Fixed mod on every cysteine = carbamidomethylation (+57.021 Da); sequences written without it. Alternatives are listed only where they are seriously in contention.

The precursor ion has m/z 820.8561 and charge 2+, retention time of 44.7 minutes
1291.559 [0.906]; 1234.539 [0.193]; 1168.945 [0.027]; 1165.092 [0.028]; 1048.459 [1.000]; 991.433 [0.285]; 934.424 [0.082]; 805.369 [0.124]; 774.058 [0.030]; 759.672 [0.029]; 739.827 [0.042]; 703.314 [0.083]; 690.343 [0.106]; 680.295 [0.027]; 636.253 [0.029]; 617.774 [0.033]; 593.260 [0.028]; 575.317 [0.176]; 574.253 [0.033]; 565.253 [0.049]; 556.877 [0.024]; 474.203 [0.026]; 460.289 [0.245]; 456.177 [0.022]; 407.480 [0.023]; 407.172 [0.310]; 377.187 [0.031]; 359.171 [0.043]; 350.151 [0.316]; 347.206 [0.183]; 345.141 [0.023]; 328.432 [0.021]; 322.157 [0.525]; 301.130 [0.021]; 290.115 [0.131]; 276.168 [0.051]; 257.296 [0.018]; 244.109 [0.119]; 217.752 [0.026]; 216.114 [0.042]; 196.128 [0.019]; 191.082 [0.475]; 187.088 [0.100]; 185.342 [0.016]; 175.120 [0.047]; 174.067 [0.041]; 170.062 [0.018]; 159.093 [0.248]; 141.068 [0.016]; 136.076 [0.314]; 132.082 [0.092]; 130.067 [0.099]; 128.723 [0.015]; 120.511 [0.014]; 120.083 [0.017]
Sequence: YWGWGGEDDDIATR
ID confidence: 99%
Other contenders: none
PTMs: none
Molecular formula: C73H97N19O25
Error: +4.5 ppm
Explained intensity: 75%
Protein: Beta-1,4-galactosyltransferase 3 (B4GALT3, O60512)
Position in protein: 255-268
Measured neutral mass: 1639.698 Da
Fragment assignments: 175.120 y(1) | 276.168 y(2) | 347.206 y(3) | 460.289 y(4) | 575.317 y(5) | 690.343 y(6) | 805.369 y(7) | 991.433 y(9) | 1048.459 y(10) | 1234.539 y(11) | 617.774 y(11)++ | 1291.559 y(12) | 350.151 b(2) | 407.172 b(3) | 322.157 a(2) | 216.114 int. WG-CO | 244.109 int. WG | 301.130 int. GWG | 136.076 Imm-Y | 159.093 Imm-W

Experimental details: Biological source: Homo sapiens. Fragmentation by HCD.